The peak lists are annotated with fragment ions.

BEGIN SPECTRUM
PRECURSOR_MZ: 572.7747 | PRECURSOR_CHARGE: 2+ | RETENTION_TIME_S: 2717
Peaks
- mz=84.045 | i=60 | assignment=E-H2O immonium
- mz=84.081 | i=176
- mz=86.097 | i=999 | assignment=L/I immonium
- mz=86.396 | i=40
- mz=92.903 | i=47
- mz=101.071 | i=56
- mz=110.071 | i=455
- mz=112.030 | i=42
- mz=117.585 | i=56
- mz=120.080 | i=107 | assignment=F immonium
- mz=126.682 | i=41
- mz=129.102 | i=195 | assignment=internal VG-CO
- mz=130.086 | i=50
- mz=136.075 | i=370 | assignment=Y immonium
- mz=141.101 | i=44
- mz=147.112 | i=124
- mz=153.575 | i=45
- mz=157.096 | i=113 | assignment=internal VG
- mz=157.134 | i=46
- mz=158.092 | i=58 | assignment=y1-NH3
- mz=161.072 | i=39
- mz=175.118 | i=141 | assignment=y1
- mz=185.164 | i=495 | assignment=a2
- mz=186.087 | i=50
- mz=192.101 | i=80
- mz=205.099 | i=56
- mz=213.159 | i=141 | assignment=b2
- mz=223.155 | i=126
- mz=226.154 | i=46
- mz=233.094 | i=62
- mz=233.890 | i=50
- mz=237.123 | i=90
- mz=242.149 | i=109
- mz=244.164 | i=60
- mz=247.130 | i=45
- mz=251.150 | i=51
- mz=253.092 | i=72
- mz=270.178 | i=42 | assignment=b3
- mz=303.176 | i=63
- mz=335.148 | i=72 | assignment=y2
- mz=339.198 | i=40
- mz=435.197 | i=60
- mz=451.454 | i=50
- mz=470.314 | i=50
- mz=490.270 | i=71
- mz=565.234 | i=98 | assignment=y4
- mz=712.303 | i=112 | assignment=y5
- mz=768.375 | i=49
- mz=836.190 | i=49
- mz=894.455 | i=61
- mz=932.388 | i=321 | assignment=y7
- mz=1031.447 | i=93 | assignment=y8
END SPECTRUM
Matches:
  IVGYFTEC(cam)R (confidence 0.99)
Error: -3.0 ppm
Bond coverage: 7 of 8
Protein match: DNA polymerase III subunit alpha (dnaE, A0A0K2GC83)
Position in protein: 791-799
Organism: Nitrospira moscoviensis
Precursor neutral mass: 1143.535 Da
Residues the ladder does not order: T6-E7

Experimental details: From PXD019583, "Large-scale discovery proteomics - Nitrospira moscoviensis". Organism: Nitrospira moscoviensis. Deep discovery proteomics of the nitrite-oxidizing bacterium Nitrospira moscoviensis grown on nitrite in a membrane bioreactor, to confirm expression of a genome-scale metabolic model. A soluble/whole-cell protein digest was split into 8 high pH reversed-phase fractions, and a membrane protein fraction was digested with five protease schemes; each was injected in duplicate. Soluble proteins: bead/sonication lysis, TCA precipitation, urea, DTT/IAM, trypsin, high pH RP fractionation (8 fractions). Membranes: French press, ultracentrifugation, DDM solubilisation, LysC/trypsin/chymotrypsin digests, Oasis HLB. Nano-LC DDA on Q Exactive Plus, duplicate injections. Experimental condition: run type: fraction series; strain: M-1; genome: NZ_CP011801.1; material: cells; medium: NOB mineral salts medium with nitrite; setting: membrane bioreactor, steady state; extract: soluble protein fraction, high pH reversed-phase fractionated; fraction: high pH fraction 8. The peptides come from proteins digested with trypsin.